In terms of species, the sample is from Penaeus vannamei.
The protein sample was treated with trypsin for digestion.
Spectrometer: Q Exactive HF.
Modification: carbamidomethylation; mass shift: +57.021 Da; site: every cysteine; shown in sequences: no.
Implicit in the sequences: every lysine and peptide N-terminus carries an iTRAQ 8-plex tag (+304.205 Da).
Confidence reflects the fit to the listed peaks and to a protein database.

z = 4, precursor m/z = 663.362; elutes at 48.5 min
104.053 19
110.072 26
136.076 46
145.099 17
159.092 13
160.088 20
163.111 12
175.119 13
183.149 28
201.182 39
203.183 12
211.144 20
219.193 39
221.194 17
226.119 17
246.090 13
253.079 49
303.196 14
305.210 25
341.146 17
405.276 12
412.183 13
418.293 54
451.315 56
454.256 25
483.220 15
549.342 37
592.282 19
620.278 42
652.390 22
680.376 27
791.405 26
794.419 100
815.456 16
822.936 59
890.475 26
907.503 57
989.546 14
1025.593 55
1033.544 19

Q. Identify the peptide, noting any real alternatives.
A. LMMNLVPQDAAHPLYSNK
How sure: 0.99

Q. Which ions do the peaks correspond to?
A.
  104.05 M immonium
  110.07 H immonium
  136.08 Y immonium
  183.15 internal-PL-CO
  211.14 internal-PL
  226.12 internal-PQ
  246.09 internal-MN
  305.21 whole tag
  341.15 internal-PQD
  412.18 internal-PQDA
  418.29 b1
  451.32 y1
  483.22 internal-PQDAA
  549.34 b2
  620.28 internal-PQDAAH
  652.39 y3
  680.38 b3
  794.42 b4
  815.46 y4
  822.94 y12++
  890.48 b5-NH3
  907.50 b5
  989.55 b6-NH3
  1025.59 y6

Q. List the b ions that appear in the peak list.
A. b1, b2, b3, b4 and b5.